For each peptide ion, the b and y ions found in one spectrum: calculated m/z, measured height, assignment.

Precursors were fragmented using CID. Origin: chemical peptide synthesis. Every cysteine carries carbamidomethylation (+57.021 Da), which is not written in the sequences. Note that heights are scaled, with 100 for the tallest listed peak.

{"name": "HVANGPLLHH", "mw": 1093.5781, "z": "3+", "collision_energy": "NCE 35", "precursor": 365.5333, "ions": [[308.1717,100,"b3"],[479.2361,93,"b5"],[345.1901,73,"b7++"],[406.2197,73,"y3"],[288.6481,47,"b6++"],[519.3038,47,"y4"],[470.2616,40,"b9++"],[156.0768,33,"y1"],[337.1927,33,"y6++"],[422.2146,33,"b4"],[429.7327,20,"y8++"],[203.6135,13,"y3++"],[237.1346,13,"b2"],[293.1357,13,"y2"],[401.7321,13,"b8++"],[240.1217,7,"b5++"],[394.2141,7,"y7++"],[616.3566,7,"y5"],[689.3729,7,"b7"]]}

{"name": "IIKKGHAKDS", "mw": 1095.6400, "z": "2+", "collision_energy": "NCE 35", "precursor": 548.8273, "ions": [[438.7925,100,"b8++"],[496.3060,100,"b9++"],[540.3868,90,"b5"],[870.4792,80,"y8"],[435.7432,60,"y8++"],[614.2892,50,"y6"],[227.1754,20,"b2"],[492.2853,20,"y9++"],[742.3842,20,"y7"],[748.4828,20,"b7"],[677.4457,10,"b6"]]}

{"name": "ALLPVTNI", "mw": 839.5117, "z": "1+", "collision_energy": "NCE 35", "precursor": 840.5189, "ions": [[543.3137,100,"y5"],[656.3978,16,"y6"],[709.4243,12,"b7"],[595.3813,10,"b6"],[494.3337,8,"b5"],[347.1925,4,"y3"],[298.2125,3,"b3"],[395.2653,2,"b4"]]}